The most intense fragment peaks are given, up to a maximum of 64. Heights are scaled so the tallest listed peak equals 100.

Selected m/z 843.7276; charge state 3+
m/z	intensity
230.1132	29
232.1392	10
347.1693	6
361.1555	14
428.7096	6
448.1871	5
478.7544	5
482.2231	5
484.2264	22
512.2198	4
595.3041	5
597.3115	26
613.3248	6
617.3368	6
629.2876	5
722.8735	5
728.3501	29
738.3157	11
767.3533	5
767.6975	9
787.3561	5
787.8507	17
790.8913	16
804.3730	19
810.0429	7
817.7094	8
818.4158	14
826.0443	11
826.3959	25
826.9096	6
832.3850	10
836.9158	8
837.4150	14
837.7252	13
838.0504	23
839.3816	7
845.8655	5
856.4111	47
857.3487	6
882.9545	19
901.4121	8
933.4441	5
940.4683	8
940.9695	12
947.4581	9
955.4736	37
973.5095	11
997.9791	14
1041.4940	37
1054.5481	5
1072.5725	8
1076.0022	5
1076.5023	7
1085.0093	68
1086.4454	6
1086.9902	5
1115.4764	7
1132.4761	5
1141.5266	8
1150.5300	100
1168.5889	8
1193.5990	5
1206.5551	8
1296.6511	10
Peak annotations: y2+ (232.1392) | y3+ (347.1693) | y4+ (484.2264) | y5+ (597.3115) | y6+ (728.3501) | y7+ (856.4111) | y7++ (428.7096) | y8+ (955.4736) | y9+ (1054.5481) | y10+ (1168.5889) | y11+ (1296.6511) | y13++ (790.8913) | y15++ (882.9545) | y16++ (940.4683) | y17++ (997.9791) | y18++ (1041.4940) | y19++ (1085.0093) | y20++ (1150.5300) | y20+++ (767.3533) | y21+++ (810.0429) | b2+ (230.1132) | b3+ (361.1555) | b4+ (448.1871) | b10+ (1086.4454) | b13++ (738.3157) | b14++ (787.8507) | b16++ (901.4121) | y7-NH3+ (839.3816) | y19-H2O++ (1076.0022) | y19-NH3++ (1076.5023) | y20-H2O++ (1141.5266) | p-H2O+++ (837.7252) | p-NH3+++ (838.0504) | y16++ isotope (940.9695)
Rank 1: TQMSSDDLAHFQNVVQMIHDGR, almost certain, 99%
Modified residues: none | Calculated monoisotopic mass: 2528.1536 Da | Precursor error: +2.9 ppm | Bond coverage: 19 of 21

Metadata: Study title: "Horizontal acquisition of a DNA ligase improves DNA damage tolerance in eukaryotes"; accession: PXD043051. Sample species: Adineta vaga. Experimental condition: material: whole animal soluble protein extract. Digestion: trypsin. Spectra from timsTOF Pro.